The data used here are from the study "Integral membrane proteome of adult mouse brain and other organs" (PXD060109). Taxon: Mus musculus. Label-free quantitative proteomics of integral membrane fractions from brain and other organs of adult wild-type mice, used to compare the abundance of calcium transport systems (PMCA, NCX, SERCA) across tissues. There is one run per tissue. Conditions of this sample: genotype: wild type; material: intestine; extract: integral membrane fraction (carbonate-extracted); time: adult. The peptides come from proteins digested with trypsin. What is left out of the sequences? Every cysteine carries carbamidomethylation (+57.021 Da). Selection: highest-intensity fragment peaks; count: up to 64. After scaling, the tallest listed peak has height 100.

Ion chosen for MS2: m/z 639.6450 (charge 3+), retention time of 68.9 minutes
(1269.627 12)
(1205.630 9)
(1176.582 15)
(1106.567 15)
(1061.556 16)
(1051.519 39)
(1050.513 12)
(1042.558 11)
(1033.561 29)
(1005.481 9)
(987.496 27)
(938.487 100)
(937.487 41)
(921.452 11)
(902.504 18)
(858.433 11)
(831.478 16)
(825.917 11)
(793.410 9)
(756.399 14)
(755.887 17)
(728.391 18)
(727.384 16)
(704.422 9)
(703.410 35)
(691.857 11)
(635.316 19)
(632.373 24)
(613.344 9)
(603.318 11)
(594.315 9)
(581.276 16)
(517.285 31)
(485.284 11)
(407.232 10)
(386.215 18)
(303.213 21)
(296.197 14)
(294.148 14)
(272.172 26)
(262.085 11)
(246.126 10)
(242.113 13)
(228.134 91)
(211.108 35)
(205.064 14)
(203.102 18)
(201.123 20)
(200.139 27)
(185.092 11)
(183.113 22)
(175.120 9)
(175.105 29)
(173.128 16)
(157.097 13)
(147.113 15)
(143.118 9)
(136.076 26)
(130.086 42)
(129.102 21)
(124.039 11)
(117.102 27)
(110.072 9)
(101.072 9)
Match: TTGM[+15.9949]GAIYGM[+15.9949]AQATIDRK
Confidence: almost certain
Modified residues: oxidation on M4 and oxidation on M10
Mass error: -0.0 ppm
Bonds covered: 12 of 17
Protein match: Sphingosine-1-phosphate lyase 1 (Sgpl1, Q8R0X7)
Position in protein: 519-536
Organism: Mus musculus
Neutral mass: 1915.913 Da
Residues whose order the peaks leave open: G3-M4, G9-M10, T14-D16
Peak annotations: 101.072 (Q immonium), 129.102 (y1-H2O), 130.086 (y1-NH3), 136.076 (Y immonium), 147.113 (y1), 175.105 (a2), 185.092 (b2-H2O), 203.102 (b2), 242.113 (b3-H2O), 262.085 (int GM[+15.9949]G), 303.213 (y2), 407.232 (y7-H2O²⁺), 603.318 (y11-CH4SO²⁺), 632.373 (y5), 635.316 (y11²⁺), 691.857 (y12²⁺), 703.410 (y6), 727.384 (y13²⁺), 755.887 (y14²⁺), 831.478 (y7), 902.504 (y8), 1042.558 (y10-CH4SO), 1106.567 (y10), 1205.630 (y11-CH4SO), 1269.627 (y11)